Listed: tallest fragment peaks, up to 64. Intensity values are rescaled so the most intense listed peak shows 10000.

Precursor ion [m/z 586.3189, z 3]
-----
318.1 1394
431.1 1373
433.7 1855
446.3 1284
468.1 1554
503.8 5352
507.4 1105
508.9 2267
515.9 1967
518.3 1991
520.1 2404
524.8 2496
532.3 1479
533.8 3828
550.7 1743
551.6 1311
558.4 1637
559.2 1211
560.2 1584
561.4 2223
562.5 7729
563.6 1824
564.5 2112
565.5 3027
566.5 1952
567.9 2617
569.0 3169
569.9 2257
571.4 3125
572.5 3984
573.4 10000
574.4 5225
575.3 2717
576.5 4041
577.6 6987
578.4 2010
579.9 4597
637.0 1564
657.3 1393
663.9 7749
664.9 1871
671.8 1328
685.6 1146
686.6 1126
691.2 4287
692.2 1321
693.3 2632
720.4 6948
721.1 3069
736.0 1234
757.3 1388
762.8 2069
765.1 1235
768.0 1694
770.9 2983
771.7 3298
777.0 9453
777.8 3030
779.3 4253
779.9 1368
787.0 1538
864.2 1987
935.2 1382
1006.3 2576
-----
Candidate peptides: {"GFLLGHLQSLGQDFPK": "very strong, 99%"}
Theoretical neutral mass: 1755.9308 Da; Mass error: +2.3 ppm; Measured neutral mass: 1755.935 Da; Cleavage: one end was not made by the enzyme; Stretches of unproven order: G1-F2, G5-Q8, S9-L10, Q12-K16
Assigned peaks: 318.1 = b3, 433.7 = b8(2+), 446.3 = y8(2+), 533.8 = b10(2+), 562.5 = b11(2+), 663.9 = y12(2+), 691.2 = y6, 692.2 = y6 M+1, 720.4 = y13(2+), 777.0 = y14(2+)

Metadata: Digestion was done with trypsin. How were the ions fragmented? By CID. Fragment m/z values are accurate only to about 0.5.